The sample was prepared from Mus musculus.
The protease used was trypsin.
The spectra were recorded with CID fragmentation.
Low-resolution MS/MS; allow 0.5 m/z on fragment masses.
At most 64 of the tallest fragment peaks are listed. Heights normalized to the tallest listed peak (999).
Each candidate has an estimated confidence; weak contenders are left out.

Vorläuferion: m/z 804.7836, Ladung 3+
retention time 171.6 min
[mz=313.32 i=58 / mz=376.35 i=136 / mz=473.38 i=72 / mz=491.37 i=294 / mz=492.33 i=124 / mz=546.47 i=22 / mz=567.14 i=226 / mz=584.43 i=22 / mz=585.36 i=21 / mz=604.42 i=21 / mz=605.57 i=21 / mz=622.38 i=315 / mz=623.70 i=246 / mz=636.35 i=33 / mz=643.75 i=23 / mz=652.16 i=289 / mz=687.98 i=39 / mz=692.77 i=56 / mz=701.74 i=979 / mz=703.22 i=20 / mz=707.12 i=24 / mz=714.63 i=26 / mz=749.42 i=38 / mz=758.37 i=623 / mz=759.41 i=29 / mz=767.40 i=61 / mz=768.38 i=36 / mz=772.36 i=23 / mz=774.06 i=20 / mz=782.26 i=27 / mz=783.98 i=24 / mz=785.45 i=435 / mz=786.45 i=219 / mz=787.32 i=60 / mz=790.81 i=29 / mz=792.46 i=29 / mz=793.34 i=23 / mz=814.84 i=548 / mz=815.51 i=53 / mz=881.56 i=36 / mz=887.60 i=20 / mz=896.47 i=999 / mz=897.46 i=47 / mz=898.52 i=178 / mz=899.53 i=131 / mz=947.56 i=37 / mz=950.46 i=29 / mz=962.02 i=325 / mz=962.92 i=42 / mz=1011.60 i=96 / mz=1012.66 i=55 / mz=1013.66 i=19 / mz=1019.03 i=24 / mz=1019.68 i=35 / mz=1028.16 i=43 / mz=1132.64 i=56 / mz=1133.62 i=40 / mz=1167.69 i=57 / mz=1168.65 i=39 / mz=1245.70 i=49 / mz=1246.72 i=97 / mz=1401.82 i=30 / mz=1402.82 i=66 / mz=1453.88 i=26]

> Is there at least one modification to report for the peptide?
The answer is yes: a TMT 6/10/11-plex tag on the N-terminus and a TMT 6/10/11-plex tag on K18.

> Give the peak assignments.
896.47 b15++, 701.74 b12++, 758.37 b13++, 814.84 b14++, 785.45 y4, 962.02 b16++, 622.38 y3, 491.37 y2, 652.16 b11++, 623.70 b10++, 567.14 b9++, 786.45 y4 M+1, 898.52 y5, 376.35 y1, 899.53 y5 M+1, 492.33 y2 M+1, 1011.60 y6, 473.38 y2-H2O, 767.40 y4-H2O, 1167.69 y8, 1132.64 b9, 1012.66 y6 M+1, 1245.70 b10, 1133.62 b9 M+1, 1168.65 y8 M+1, 947.56 b7, 881.56 y5-NH3, 1401.82 b12, 1019.03 b17++, 584.43 y8++, 604.42 y3-H2O

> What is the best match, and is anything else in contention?
- [+229.1629]-VANAQSFNAIGVLIYMDK[+229.1629], probability 99%

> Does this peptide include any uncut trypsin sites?
None present.

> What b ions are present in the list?
b7, b9, b10, b11, b12, b13, b14, b15, b16 and b17.

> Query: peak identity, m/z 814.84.
For m/z 814.84, the assignment is b14++: the first 14 residues (VANAQSFNAIGVLI), charge 2+.